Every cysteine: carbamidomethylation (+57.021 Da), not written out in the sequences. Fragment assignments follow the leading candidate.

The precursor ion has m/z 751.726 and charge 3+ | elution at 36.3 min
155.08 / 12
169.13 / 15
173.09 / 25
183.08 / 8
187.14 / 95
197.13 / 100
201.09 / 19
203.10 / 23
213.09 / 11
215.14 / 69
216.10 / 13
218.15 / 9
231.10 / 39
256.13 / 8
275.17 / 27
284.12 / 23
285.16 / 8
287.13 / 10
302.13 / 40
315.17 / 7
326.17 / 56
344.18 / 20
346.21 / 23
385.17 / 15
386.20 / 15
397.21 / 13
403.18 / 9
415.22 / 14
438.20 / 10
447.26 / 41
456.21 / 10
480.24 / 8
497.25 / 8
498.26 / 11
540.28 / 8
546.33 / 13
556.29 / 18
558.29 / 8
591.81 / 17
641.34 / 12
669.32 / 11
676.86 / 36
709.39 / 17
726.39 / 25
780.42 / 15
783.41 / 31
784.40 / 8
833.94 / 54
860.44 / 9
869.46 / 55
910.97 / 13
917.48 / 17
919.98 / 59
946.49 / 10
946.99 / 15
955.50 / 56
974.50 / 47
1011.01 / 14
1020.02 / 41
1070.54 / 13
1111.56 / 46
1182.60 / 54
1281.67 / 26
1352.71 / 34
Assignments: 218.15 y2 +AK; 275.17 y3 +G; 346.21 y4 +A; 447.26 y5 +T; 546.33 y6 +V; 709.39 y7 +Y; 780.42 y8 +A; 917.48 y9 +H; 974.50 y10 +G; 1111.56 y11 +H; 556.29 y11(2+); 1182.60 y12 +A; 591.81 y12(2+); 1281.67 y13 +V; 641.34 y13(2+); 1352.71 y14 +A; 676.86 y14(2+); 726.39 y15(2+) +V; 783.41 y16(2+) +N; 833.94 y17(2+) +T; 869.46 y18(2+) +A; 919.98 y19(2+) +T; 955.50 y20(2+) +A; 1020.02 y21(2+) +E; 1070.54 y22(2+) +T; 215.14 b2 +LT; 344.18 b3 +E; 415.22 b4 +A; 860.44 y18-18(2+); 910.97 y19-18(2+); 946.49 y20-18(2+); 946.99 y20-17(2+); 1011.01 y21-18(2+); 197.13 b2-18; 326.17 b3-18; 397.21 b4-18; 498.26 b5-18; 187.14 a2; 155.08 int AT-18; 173.09 int AT; 183.08 int EA-18; 201.09 int EA; 203.10 int TE-28; 213.09 int TE-18; 216.10 int TN; 231.10 int TE; 284.12 int TEA-18; 285.16 int NVA; 287.13 int ATN; 302.13 int TEA; 315.17 int TNV; 386.20 int ATNV; 403.18 int TEAT
ID: LTEATATNVAVAHGHAYVTAGAK (firm)
PTMs: none | Theoretical neutral mass: 2252.1549 Da | Bonds covered: 21 of 22 | Measured neutral mass: 2252.156 Da

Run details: The sample is from Myxococcus xanthus DK 1622. Conditions of this sample: strain: DK1622 derivative. Peptides were generated by digestion with trypsin. MS/MS acquired on Q Exactive.